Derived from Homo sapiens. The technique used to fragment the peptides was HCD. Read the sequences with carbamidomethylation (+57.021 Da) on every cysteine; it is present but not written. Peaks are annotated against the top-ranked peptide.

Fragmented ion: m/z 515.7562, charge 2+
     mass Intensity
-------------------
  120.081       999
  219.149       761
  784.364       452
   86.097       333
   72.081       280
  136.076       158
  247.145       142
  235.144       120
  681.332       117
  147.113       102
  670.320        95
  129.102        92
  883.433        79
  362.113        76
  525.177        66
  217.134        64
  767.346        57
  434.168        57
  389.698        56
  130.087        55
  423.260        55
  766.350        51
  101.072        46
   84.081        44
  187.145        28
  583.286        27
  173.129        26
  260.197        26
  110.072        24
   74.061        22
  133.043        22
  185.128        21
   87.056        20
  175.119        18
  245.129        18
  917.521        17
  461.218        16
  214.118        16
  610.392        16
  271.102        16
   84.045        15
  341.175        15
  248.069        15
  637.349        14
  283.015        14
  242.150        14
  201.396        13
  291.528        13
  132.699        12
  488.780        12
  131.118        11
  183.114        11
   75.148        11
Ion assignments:
147.11 y(1)
260.20 y(2)
423.26 y(3)
583.29 y(4)
670.32 y(5)
784.36 y(6)
883.43 y(7)
247.15 b(2)
129.10 y(1)-H2O
130.09 y(1)-NH3
766.35 y(6)-H2O
219.15 a(2)
214.12 int(VN)
248.07 int(SC)
362.11 int(NSC)
525.18 int(NSCY)
72.08 Imm-V
84.08 Imm-K-NH3
86.10 Imm-L/I
87.06 Imm-N
120.08 Imm-F
133.04 Imm-C(cam)
136.08 Imm-Y
Peptide: FVNSCYIK (confidence 99%)
Modified residues: only the fixed ones
Share of listed intensity explained: 82%
Bond coverage: 7 of 7
Taxon: Homo sapiens
Observed mass: 1029.498 Da